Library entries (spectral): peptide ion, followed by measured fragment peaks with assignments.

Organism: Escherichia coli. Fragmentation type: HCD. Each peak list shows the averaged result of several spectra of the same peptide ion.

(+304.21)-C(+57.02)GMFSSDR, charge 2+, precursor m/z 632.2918
104.053 126 immonium M
110.072 123
139.087 163
141.094 95
141.103 139
143.100 182
143.110 75
145.101 246
145.110 107
147.109 189
149.117 135
157.098 167
158.081 92
158.093 172 y1-NH3
159.105 102
160.088 141
161.111 117
162.095 104
163.098 315
163.112 209
165.118 176
166.102 582
175.120 999 y1
183.077 68
201.184 717
203.184 175
205.191 232
219.194 451
221.195 131
223.202 150
244.142 56
273.121 77 y2-NH3
305.210 174 cleaved tag
323.221 221
349.101 101
360.152 61 y3-NH3
374.233 154
376.246 53
377.179 53 y3
434.752 184
437.246 54 a1
451.318 123
464.213 119 y4
465.245 117 b1
485.777 58
490.291 68
522.264 98 b2
538.348 112
542.319 66
561.280 156
576.830 104
585.833 58
611.278 111 y5
653.305 123 b3
799.343 186 y7
800.357 123 y7 isotope
942.353 55
959.375 634
1045.391 68
1089.457 65 b7
1117.461 64
1119.458 65
1121.475 159
1123.480 113
Probability correct: 0.99